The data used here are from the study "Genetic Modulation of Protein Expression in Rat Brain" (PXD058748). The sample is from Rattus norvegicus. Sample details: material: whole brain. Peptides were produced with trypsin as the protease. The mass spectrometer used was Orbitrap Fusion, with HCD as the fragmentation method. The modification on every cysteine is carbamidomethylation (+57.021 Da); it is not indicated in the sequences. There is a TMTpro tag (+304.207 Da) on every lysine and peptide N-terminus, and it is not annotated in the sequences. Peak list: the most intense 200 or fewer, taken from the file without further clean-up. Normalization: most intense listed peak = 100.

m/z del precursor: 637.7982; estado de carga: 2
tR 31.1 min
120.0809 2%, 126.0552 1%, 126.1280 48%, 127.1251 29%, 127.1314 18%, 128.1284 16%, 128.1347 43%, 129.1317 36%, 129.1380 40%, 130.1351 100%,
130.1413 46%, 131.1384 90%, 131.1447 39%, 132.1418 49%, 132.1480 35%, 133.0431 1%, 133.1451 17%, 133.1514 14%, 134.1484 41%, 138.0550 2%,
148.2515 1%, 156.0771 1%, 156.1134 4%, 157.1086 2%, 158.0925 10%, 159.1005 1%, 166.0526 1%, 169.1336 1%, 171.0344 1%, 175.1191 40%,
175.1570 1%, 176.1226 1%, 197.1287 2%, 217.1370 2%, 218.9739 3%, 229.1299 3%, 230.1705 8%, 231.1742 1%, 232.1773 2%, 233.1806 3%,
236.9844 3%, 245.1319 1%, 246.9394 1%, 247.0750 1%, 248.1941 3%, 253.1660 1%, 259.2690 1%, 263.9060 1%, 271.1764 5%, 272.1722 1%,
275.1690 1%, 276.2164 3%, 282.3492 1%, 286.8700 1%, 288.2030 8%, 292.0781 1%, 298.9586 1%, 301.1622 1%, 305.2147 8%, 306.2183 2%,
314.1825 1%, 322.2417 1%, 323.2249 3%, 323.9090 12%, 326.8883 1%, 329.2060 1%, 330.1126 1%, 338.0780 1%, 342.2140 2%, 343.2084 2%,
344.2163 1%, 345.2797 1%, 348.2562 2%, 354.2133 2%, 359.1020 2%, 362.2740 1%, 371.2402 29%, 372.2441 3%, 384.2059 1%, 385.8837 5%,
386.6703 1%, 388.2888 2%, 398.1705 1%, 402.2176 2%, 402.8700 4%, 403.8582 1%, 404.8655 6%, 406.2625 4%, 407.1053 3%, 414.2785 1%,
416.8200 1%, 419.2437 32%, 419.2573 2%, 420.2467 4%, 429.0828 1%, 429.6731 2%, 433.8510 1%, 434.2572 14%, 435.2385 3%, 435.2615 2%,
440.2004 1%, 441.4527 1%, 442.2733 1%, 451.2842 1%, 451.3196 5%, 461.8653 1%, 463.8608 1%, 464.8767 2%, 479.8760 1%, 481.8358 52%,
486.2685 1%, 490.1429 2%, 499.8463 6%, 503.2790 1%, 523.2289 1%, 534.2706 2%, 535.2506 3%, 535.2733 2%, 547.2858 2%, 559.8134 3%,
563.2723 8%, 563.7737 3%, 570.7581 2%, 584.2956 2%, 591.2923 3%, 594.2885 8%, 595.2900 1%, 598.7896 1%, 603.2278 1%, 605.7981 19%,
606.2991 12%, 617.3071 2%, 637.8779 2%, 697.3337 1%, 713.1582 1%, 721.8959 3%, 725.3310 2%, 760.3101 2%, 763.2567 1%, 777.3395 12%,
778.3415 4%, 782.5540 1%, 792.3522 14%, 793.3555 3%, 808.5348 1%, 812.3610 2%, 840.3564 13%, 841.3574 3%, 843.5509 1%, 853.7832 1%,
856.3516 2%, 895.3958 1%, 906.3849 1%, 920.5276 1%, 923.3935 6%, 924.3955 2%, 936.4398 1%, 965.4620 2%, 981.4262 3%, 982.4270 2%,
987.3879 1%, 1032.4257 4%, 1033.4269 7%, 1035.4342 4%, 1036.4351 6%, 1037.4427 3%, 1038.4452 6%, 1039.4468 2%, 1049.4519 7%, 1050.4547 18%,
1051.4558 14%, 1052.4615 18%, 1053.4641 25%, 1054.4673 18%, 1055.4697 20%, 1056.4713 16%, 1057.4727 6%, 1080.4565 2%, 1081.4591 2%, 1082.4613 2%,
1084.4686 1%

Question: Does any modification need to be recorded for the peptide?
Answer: Yes. On the peptide: oxidation on M3.

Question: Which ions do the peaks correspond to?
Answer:
126.1280 reporter ion
127.1251 reporter ion
127.1314 reporter ion
128.1284 reporter ion
128.1347 reporter ion
129.1317 reporter ion
129.1380 reporter ion
130.1351 reporter ion
130.1413 reporter ion
131.1384 reporter ion
131.1447 reporter ion
132.1418 reporter ion
132.1480 reporter ion
133.0431 immonium C(cam)
133.1451 reporter ion
133.1514 reporter ion
134.1484 reporter ion
157.1086 y1-H2O
158.0925 y1-NH3
175.1191 y1
176.1226 y1 M+1
271.1764 y2-NH3
288.2030 y2
305.2147 whole tag
306.2183 whole tag M+1
402.2176 y3-NH3
406.2625 a1
419.2437 y3
420.2467 y3 M+1
434.2572 b1
435.2615 b1 M+1
534.2706 y4
594.2885 b2
595.2900 b2 M+1
605.7981 prec-CH4SO²⁺
606.2991 prec-CH4SO²⁺ M+1
617.3071 y5-CH4SO
777.3395 y6-CH4SO
778.3415 y6-CH4SO M+1
792.3522 b4-CH4SO
793.3555 b4-CH4SO M+1
856.3516 b4
923.3935 b5-CH4SO
924.3955 b5-CH4SO M+1
987.3879 b5

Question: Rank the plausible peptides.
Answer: ECM[+15.9949]DMLR (strong)

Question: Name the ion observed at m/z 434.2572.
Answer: At m/z 434.2572: b1, corresponding to the first residue (E), charge 1+.